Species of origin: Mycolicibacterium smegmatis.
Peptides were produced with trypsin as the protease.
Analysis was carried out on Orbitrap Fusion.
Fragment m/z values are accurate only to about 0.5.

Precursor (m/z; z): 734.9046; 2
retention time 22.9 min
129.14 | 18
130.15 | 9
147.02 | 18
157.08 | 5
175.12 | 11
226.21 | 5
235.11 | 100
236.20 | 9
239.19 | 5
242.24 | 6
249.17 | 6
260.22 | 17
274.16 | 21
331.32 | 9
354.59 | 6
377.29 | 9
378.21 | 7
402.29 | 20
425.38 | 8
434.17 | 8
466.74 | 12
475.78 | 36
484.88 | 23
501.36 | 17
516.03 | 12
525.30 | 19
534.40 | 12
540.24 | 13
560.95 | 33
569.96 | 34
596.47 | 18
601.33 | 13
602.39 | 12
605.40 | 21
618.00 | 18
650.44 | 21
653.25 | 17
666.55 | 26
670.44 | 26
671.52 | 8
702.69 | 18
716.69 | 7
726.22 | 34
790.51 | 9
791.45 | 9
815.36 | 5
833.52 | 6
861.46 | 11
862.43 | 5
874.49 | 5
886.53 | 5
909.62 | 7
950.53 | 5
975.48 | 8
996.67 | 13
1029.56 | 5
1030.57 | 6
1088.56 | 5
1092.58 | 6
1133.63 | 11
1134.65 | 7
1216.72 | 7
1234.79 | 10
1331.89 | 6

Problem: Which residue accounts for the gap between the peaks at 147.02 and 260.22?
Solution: Gap of 113.20 observed, consistent with residue mass 113.08 for leucine or isoleucine (L/I).

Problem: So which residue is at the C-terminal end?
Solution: Lysine, symbol K.

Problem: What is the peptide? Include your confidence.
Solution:
  HPTHSGHLTVAALK, 0.99

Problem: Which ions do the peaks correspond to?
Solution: 129.14: y1-H2O, 147.02: y1, 235.11: b2, 242.24: y2-H2O, 260.22: y2, 331.32: y3, 402.29: y4, 475.78: b9-H2O++, 484.88: b9++, 501.36: y5, 534.40: b10++, 560.95: b11-H2O++, 569.96: b11++, 602.39: y6, 605.40: b12++, 618.00: y12++, 666.55: y13++, 726.22: precursor-H2O++, 909.62: y9, 950.53: b9-H2O, 996.67: y10, 1133.63: y11, 1134.65: y11 M+1, 1216.72: y12-H2O, 1234.79: y12, 1331.89: y13

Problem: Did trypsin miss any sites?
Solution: None.

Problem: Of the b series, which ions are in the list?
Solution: b2, b9, b10, b11 and b12.